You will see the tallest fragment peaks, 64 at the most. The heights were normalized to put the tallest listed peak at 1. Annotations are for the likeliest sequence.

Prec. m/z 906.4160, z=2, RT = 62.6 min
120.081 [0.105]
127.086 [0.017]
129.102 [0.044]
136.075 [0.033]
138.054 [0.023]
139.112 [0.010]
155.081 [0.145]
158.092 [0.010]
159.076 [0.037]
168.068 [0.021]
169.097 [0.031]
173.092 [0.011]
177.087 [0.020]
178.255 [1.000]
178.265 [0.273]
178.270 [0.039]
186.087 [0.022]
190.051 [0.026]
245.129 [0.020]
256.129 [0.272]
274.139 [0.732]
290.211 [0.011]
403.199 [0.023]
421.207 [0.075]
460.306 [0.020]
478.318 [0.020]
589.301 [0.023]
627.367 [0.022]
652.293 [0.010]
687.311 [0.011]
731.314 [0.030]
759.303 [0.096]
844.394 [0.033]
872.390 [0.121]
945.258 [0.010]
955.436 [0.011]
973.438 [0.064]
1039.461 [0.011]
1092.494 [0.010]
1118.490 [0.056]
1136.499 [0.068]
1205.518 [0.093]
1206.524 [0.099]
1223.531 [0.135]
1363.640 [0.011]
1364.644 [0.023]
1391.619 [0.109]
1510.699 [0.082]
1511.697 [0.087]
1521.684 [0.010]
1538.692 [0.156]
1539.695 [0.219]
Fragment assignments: Imm-F at 120.081 | int(PG-28) at 127.086 | Imm-Y at 136.075 | int(PG) at 155.081 | a2 at 158.092 | y2-18 at 159.076 | int(PA) at 169.097 | y2 at 177.087 | b2 at 186.087 | int(FP) at 245.129 | y3-18 at 256.129 | y3 at 274.139 | y4-18 at 403.199 | y4 at 421.207 | y6 at 589.301 | b13-18^2 at 687.311 | a7 at 731.314 | b7 at 759.303 | a8 at 844.394 | b8 at 872.390 | b9 at 973.438 | b10-18 at 1118.490 | b10 at 1136.499 | b11-18 at 1205.518 | b11-18+i at 1206.524 | b11 at 1223.531 | b13 at 1391.619 | a14 at 1510.699 | a14+i at 1511.697 | b14 at 1538.692 | b14+i at 1539.695
Match: NADGTYHITYSPAFPGT 99%
PTMs: none
Molecular formula: C82H114N20O27
Calculated monoisotopic mass: 1810.8162 Da
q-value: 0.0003
Source protein: Filamin-C (FLNC, Q14315)
Location: 1207-1223
Protein's organism: Homo sapiens

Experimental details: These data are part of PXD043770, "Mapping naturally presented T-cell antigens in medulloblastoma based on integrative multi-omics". Derived from Homo sapiens. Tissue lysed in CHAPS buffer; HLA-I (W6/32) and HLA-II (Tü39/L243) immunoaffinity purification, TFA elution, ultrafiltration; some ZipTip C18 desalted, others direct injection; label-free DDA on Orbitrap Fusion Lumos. Sample details: material: brain tumor tissue; clinical group: medulloblastoma; extract: HLA class II immunoprecipitation (Tü39 and L243). There was no protease digestion in this experiment. Spectra were recorded on Orbitrap Fusion Lumos using HCD fragmentation.